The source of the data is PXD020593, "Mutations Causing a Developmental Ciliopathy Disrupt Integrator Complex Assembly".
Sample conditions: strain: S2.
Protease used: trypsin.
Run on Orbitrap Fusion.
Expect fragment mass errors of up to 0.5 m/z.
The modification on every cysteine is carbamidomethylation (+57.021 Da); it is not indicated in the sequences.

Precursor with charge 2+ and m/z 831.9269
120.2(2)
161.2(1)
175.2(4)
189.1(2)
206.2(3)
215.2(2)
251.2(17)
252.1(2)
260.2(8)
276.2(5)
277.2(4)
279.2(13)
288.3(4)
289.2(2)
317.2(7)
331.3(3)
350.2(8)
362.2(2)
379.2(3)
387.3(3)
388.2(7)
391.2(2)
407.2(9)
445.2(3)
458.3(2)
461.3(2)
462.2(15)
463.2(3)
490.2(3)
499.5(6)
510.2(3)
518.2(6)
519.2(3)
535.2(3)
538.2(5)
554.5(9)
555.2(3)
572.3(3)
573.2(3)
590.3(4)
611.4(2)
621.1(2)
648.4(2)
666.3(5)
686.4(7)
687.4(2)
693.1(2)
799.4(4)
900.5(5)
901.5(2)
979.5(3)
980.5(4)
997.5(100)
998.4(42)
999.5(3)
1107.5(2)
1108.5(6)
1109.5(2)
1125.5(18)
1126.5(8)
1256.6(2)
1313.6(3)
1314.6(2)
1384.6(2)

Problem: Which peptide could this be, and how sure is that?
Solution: MFAGMQPTLNNAVLR, probability 99%

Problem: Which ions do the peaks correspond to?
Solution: y9+ (997.5); y9+ iso1 (998.4); y10+ (1125.5); a2+ (251.2); b2+ (279.2); y10-H2O++ or y5-H2O+ (554.5); b4+ (407.2); y10+ iso1 (1126.5); b3+ (350.2); y6+ (686.4); y10-NH3+ (1108.5); y9++ (499.5); b5+ (538.2); y8+ (900.5); b6+ (666.3); y2+ (288.3); y1+ (175.2); y9-NH3+ (980.5); y7+ (799.4); y12+ (1313.6); y5+ (572.3); y9-H2O++ (490.2); a4+ (379.2); a5+ (510.2); y3+ (387.3); y9-H2O+ (979.5); y10-NH3+ iso1 (1109.5); y6+ iso1 (687.4); y4+ (458.3); y8+ iso1 (901.5); y12+ iso1 (1314.6)

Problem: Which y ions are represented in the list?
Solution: y1, y2, y3, y4, y5, y6, y7, y8, y9, y10 and y12.

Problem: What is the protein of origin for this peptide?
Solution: Integrator complex subunit 5 (omd, Q9VFS6, Drosophila melanogaster), residues 315 to 329.

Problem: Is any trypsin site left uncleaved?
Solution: No missed cleavages.

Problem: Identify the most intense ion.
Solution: The ion at m/z 997.5 is y9+, corresponding to the last 9 residues (PTLNNAVLR), charge 1+.